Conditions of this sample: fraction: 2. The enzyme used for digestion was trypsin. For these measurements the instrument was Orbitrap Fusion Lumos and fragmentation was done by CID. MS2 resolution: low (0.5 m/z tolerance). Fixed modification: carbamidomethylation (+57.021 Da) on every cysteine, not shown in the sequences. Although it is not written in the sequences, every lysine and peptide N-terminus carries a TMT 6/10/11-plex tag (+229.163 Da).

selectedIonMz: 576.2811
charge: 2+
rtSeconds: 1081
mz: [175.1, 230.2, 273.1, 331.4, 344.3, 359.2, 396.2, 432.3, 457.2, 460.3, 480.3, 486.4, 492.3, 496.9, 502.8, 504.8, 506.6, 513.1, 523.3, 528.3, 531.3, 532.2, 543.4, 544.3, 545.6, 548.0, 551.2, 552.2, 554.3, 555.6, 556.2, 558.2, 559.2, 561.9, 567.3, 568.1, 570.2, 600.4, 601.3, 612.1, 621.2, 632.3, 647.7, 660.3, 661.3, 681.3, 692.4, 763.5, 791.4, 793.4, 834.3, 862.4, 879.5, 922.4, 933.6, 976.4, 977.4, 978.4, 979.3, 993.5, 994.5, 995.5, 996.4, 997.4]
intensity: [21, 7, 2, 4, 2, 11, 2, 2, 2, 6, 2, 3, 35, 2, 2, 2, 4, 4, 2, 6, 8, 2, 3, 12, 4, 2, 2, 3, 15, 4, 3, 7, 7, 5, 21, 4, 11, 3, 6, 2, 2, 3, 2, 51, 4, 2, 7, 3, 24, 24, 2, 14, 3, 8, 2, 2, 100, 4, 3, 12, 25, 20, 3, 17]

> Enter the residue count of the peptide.
8 residues in total.

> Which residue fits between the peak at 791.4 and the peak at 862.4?
The peaks are 71.0 apart, matching alanine (A) with residue mass 71.0.

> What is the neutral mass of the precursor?
1150.548 Da, from (m/z − 1.00728) × 2.

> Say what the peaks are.
175.1 y1, 273.1 y2-NH3, 344.3 y3-NH3, 359.2 b1, 432.3 a2, 460.3 b2, 492.3 y4, 531.3 b3, 532.2 b3 iso1, 567.3 parent-H2O^2, 660.3 b4, 661.3 b4 iso1, 692.4 y6, 763.5 a5, 791.4 b5, 793.4 y7, 862.4 b6, 977.4 b7, 978.4 b7 iso1

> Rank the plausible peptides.
#1 ETAEMADR - 99%

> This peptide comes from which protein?
Ras-associated and pleckstrin homology domains-containing protein 1 (RAPH1, Q70E73), residues 372 to 379.

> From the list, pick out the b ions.
b1, b2, b3, b4, b5, b6 and b7.